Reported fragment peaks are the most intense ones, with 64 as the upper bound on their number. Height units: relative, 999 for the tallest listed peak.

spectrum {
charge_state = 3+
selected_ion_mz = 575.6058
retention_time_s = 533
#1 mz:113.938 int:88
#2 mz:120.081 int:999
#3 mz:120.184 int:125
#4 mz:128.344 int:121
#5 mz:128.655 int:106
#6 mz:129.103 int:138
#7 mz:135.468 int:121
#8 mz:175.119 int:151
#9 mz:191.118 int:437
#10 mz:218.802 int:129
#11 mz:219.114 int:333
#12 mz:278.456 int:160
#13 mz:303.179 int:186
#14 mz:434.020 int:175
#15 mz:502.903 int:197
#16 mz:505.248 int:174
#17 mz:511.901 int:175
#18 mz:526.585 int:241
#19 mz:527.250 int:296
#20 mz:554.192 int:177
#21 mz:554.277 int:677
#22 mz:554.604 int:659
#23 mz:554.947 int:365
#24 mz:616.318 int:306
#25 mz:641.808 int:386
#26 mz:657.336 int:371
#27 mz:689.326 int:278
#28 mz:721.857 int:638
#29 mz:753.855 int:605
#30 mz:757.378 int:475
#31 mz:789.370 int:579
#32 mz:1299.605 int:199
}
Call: FAEM(ox)EKQRQEEQR 90%
Intensity explained: 58%
Bonds covered: 5 of 12
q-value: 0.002
From protein: Nexilin (NEXN, Q0ZGT2)
Position in protein: 106-118
Protein's organism: Homo sapiens
Precursor neutral mass: 1723.796 Da
Residues the ladder does not order: E3-R8, Q9-E11
Fragment ions: y1+ 175.12 | y2+ 303.18 | y5+ 689.33 | y11++ 753.86 | y11+++ 502.90 | y12++ 789.37 | y12+++ 526.59 | b2+ 219.11 | y11-CH4SO++ 721.86 | y12-CH4SO++ 757.38 | a2+ 191.12 | prec-CH4SO+++ 554.28 | immonium F 120.08

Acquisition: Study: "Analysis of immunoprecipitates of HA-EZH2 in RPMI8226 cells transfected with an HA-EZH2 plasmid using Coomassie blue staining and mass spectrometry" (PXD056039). The sample comes from Homo sapiens. The proteins were cleaved with trypsin. Setup: LTQ Orbitrap, HCD.